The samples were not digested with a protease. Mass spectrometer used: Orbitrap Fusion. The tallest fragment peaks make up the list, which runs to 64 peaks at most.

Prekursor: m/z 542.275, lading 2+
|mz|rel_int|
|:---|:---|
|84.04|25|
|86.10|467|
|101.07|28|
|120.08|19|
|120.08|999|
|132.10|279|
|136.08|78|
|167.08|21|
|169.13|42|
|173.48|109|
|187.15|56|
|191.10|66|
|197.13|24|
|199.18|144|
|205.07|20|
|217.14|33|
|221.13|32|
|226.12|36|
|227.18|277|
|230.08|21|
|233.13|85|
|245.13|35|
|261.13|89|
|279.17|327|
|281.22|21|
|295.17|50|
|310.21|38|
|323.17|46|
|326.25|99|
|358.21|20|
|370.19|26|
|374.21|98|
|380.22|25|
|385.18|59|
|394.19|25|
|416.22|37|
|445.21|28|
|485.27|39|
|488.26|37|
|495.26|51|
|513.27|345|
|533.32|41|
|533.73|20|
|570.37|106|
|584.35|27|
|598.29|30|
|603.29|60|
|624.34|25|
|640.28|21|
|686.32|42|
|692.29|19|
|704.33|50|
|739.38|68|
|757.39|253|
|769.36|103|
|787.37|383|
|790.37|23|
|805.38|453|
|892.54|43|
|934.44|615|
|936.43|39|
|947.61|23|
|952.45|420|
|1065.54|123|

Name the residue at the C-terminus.
L/I, that is, leucine or isoleucine.

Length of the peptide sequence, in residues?
It contains 9 residues.

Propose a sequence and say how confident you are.
1) M(ox)LINDTTFL: 0.99

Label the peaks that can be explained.
ion	m/z
imm L/I	86.10
imm F	120.08
y1+	132.10
b2-CH4SO+	197.13
int(ND)	230.08
a2+	233.13
b2+	261.13
y2+	279.17
b3-CH4SO+	310.21
b3+	374.21
y3+	380.22
b4+	488.26
b5+	603.29
b6-H2O+	686.32
b6+	704.33
b7-H2O+	787.37
b7+	805.38
b8-H2O+	934.44
b8+	952.45
Another precursor seems to contribute: ILVPFPPQTA, charge 2, m/z 541.82; its peaks: y2+ 191.10, b2+ 227.18, b3+ 326.25, y4+ 416.22, y5+ 513.27, b5+ 570.37, y7+ 757.39, b8+ 892.54